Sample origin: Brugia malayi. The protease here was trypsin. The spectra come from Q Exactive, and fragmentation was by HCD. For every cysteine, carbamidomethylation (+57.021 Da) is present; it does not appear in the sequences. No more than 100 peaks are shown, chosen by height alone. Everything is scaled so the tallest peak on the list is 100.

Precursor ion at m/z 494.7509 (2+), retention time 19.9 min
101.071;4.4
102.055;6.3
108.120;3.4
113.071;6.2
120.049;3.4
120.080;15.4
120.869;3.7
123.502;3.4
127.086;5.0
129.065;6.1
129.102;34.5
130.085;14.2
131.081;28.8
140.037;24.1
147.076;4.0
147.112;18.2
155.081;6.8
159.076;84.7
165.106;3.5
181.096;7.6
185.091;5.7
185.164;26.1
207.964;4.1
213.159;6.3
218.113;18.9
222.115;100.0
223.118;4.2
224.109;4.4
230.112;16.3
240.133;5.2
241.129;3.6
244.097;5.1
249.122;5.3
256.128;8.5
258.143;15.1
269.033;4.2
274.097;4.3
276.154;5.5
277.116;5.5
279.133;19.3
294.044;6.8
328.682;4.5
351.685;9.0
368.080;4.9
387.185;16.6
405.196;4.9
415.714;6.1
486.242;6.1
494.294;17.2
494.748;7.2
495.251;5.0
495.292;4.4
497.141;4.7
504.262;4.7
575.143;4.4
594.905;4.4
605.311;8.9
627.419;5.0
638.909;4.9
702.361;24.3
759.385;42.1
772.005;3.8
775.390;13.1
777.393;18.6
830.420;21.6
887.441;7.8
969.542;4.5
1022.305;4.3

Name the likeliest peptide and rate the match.
  TGAGPTVEEK (0.99)

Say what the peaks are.
internal GA-CO = 101.071; imm E = 102.055; internal GP-CO = 127.086; internal GA = 129.065; y1-H2O = 129.102; y1-NH3 = 130.085; a2 = 131.081; y1 = 147.112; internal GP = 155.081; b2 = 159.076; b3 = 230.112; internal GPT = 256.128; y2-H2O = 258.143; y2 = 276.154; y6++ = 351.685; y3-H2O = 387.185; y3 = 405.196; y8++ = 415.714; prec++ = 494.748; prec++ 13C = 495.251; y4 = 504.262; y5 = 605.311; y6 = 702.361; y7 = 759.385; y8 = 830.420; y9 = 887.441

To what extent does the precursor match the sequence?
The expected m/z is 494.7509, making the error 0.0 ppm.

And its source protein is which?
Calponin-homology (CH) domain-containing protein (Bm7639, A0A4E9FH07), residues 2334 to 2343.